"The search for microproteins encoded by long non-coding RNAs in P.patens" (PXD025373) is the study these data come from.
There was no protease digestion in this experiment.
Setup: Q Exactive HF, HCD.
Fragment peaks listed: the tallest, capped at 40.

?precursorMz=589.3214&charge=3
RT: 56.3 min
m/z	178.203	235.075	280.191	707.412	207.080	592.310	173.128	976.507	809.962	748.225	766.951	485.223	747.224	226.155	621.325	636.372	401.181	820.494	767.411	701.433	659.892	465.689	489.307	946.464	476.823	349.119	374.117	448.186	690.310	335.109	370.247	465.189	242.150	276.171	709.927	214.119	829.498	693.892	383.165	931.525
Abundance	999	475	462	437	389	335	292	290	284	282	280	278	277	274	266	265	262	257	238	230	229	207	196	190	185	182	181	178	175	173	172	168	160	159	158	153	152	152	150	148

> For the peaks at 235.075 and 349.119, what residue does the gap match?
The gap equals 114.044 and corresponds to asparagine (N), which has a residue mass of 114.043.

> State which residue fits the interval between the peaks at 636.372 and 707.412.
The spacing of 71.040 matches alanine (A), whose residue mass is 71.037.

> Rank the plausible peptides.
- M(ox)SNVEKIQLAFKQIT	near certain

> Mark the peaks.
a2	207.080
b2	235.075
b3	349.119
int(KIQ)	370.247
b4	448.186
y4	489.307
y5	636.372
y11^2	659.892
y6	707.412
b13^2	767.411
y14^2	809.962
y7	820.494
y8-NH3	931.525
b8	946.464

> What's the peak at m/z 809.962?
It is y14^2 at m/z 809.962: the last 14 residues (SNVEKIQLAFKQIT), charge 2+.